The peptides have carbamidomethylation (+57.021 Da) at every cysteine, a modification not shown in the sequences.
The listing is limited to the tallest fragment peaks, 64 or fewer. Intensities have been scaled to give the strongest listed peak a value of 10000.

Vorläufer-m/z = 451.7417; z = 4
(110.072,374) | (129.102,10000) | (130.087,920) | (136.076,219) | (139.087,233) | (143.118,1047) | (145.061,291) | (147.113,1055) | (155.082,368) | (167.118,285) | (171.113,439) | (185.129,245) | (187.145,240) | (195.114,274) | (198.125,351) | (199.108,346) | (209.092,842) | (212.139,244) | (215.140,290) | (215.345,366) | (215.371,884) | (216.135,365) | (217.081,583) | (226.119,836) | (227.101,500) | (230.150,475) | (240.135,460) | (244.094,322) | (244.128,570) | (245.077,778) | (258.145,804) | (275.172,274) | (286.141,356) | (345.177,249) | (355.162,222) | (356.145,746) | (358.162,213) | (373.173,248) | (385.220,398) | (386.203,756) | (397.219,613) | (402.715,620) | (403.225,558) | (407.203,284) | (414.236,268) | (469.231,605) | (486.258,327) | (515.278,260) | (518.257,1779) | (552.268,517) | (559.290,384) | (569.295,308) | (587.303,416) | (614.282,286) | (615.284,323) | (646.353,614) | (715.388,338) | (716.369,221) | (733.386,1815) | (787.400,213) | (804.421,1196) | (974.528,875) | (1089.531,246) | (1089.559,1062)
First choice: no peptide assigned

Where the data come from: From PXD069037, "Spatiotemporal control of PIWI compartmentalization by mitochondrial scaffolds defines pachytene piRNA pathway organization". Species sampled: Mus musculus. Recorded for this sample: material: testis; genotype: wild type; time: adult; extract: immunoprecipitate. Protease: trypsin. Instrument used: Q Exactive. Multiply charged fragments may be listed at their singly charged m/z, since the data were charge-deconvoluted.